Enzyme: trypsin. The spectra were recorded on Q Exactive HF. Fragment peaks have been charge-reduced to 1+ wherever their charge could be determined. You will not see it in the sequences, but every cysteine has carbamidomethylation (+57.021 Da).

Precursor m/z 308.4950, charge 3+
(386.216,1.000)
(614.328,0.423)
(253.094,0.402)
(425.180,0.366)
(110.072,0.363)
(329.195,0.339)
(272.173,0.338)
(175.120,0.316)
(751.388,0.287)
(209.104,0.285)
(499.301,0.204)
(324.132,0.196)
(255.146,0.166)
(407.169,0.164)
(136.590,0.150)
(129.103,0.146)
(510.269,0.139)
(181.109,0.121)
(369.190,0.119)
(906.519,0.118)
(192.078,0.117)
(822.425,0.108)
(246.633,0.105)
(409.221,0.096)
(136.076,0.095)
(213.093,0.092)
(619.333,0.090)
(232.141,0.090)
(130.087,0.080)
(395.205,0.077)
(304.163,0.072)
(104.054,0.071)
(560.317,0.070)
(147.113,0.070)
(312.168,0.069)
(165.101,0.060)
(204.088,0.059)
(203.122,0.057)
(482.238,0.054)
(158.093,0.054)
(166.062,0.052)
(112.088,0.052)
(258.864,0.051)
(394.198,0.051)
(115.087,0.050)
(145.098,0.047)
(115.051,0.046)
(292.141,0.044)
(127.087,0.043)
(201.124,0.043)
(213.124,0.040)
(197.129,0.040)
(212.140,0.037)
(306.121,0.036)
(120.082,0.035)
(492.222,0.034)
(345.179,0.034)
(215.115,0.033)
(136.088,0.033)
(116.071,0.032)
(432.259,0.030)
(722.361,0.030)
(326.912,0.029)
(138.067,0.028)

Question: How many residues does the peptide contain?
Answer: It has 9 residues.

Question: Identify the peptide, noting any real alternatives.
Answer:
* TAHDIGGPR (confidence 0.99)

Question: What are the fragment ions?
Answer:
imm(H) 110.072
imm(R-NH3) 112.088
internal-GG 115.051
y2 2+ 136.590
a2 145.098
y1-NH3 158.093
y3 2+ 165.101
y1 175.120
internal-AH-CO 181.109
b4-H2O 2+ 204.088
internal-AH 209.104
b4 2+ 213.093
internal-HD 253.094
y2-NH3 255.146
y2 272.173
b3-H2O 292.141
y3-NH3 312.168
internal-AHD 324.132
y3 329.195
y4-NH3 369.190
y4 386.216
b4-H2O 407.169
b4 425.180
y5 499.301
y6 614.328
y7 751.388
y8 822.425